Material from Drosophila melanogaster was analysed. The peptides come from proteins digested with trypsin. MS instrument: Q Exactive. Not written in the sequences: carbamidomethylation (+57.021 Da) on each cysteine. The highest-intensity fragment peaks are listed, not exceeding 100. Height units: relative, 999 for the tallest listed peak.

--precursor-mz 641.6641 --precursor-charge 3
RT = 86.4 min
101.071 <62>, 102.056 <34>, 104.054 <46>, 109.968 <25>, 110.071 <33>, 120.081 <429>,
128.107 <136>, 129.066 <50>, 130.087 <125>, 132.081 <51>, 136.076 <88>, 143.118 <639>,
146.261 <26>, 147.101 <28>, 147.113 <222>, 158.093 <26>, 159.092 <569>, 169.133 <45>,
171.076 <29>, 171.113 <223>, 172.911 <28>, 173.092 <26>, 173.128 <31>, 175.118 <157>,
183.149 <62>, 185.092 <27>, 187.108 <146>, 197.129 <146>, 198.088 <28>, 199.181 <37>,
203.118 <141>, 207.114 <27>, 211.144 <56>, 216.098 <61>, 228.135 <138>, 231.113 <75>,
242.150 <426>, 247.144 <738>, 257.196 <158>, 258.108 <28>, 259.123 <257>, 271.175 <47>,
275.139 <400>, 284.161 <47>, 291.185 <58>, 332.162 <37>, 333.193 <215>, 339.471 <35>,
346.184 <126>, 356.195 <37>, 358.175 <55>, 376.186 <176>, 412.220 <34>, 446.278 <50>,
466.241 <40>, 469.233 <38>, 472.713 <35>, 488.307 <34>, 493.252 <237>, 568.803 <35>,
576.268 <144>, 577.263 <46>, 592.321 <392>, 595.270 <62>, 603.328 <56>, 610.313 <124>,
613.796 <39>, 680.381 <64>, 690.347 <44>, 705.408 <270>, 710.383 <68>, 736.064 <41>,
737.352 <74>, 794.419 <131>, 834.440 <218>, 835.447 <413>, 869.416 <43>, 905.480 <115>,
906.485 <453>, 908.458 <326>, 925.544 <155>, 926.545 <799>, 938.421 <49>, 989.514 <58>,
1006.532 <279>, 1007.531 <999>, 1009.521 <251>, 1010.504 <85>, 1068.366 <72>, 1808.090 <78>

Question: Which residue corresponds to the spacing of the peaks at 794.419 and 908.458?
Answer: Gap of 114.039 observed, consistent with residue mass 114.043 for asparagine (N).

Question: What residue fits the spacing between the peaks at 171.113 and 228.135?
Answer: Gap 57.022: glycine (G), residue mass 57.021.

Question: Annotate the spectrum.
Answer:
| m/z | ion |
|---|---|
| 147.11 | y1 |
| 333.19 | y2 |
| 446.28 | y3 |
| 680.38 | y5 |
| 794.42 | y6 |
| 908.46 | y7 |
| 1009.52 | y8 |
| 171.11 | b2 |
| 228.14 | b3 |
| 130.09 | y1-NH3 |
| 710.38 | b9-H2O |
| 143.12 | a2 |
| 198.09 | GAS-H2O internal |
| 216.10 | GAS internal |
| 242.15 | LGA internal |
| 120.08 | immonium F |
| 159.09 | immonium W |

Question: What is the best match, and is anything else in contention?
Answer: GLGASATGLWTNNSFLWK (prob. 0.99)

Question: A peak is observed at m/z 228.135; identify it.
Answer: At m/z 228.135 the ion is b3, which denotes the first 3 residues (GLG), charge 1+.

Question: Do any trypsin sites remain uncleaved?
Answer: No missed cleavages.

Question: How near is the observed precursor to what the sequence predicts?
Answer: Error +0.9 ppm vs. calculated m/z 641.6635.